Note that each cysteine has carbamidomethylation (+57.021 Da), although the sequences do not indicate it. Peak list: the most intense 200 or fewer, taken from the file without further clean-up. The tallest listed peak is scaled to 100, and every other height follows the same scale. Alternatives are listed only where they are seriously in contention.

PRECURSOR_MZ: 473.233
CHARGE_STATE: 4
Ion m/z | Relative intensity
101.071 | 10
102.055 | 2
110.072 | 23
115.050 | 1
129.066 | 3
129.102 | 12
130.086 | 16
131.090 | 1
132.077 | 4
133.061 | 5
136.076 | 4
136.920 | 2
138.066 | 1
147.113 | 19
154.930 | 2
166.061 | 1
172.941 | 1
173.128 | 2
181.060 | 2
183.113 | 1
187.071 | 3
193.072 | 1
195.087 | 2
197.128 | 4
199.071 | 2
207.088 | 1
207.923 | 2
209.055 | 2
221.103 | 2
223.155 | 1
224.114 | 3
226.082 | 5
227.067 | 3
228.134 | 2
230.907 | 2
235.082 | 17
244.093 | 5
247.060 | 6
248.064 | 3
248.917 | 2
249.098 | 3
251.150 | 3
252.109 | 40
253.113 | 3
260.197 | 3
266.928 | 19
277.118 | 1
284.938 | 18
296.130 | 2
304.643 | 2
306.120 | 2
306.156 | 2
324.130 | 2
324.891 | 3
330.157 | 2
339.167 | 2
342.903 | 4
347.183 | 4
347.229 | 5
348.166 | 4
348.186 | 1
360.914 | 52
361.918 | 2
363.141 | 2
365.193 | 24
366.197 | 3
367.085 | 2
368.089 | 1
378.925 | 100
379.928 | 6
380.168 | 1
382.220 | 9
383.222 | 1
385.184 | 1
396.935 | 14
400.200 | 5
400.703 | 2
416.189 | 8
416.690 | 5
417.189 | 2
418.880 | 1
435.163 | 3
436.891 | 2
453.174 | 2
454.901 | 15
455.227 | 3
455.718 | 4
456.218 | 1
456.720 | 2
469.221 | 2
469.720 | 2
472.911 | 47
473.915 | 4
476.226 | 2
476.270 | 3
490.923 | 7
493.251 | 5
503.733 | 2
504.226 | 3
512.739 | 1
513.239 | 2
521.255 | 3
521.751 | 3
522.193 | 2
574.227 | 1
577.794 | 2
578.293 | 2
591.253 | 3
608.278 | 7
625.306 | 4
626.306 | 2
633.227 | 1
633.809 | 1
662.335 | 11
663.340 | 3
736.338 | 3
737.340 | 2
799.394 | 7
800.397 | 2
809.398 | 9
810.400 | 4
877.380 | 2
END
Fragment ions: b2+ (252.109), b3+ (365.193), immonium H (110.072), y1+ (147.113), b2-NH3+ (235.082), y1-NH3+ (130.086), y1-H2O+ (129.102), y6+ (662.335), immonium Q (101.071), y7+ (799.394), b5+ (608.278), b4+ (493.251), y3+ (347.229), y7++ (400.200), y8-NH3++ (455.718), b3-NH3+ (348.166), b3-H2O+ (347.183), y6+ iso1 (663.340), y2+ (260.197), b3+ iso1 (366.197), a2+ (224.114), y4+ (476.270), y9++ (521.255), b5-NH3+ (591.253), y8-H2O++ (455.227), b6+ (736.338), b2+ iso1 (253.113), y7++ iso1 (400.703), y10++ iso1 (578.293), internal HGEE (453.174), immonium E (102.055), y7+ iso1 (800.397), b5-NH3++ (296.130), b6+ iso1 (737.340), y10++ (577.794), b4-NH3+ (476.226), y9-NH3++ iso1 (513.239), b5++ (304.643), internal HGE-H2O (306.120), internal HGE (324.130), y1-NH3+ iso1 (131.090), y8-NH3++ iso1 (456.218), y9-NH3++ (512.739), internal NQH (380.168), b3-H2O+ iso1 (348.186)
Sequence: NHLQDQLNQHGEESIK [99%]
Modified residues: none; Monoisotopic mass: 1888.9028 Da; Explained intensity: 38%; Bonds covered: 12 of 15; Source protein: Lipoprotein(a) like 2, pseudogene (Lpal2, D3ZVB6); Protein positions: 59-74; Stretches of unproven order: N1-H2, N8-Q9, G11-E12

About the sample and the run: The sample derives from Rattus norvegicus. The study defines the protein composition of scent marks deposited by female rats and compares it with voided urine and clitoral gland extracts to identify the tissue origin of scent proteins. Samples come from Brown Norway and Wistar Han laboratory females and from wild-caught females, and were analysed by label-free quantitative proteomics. Sample details: method: nanoLC-MS/MS, data-dependent acquisition, label-free. Proteins were proteolysed with trypsin.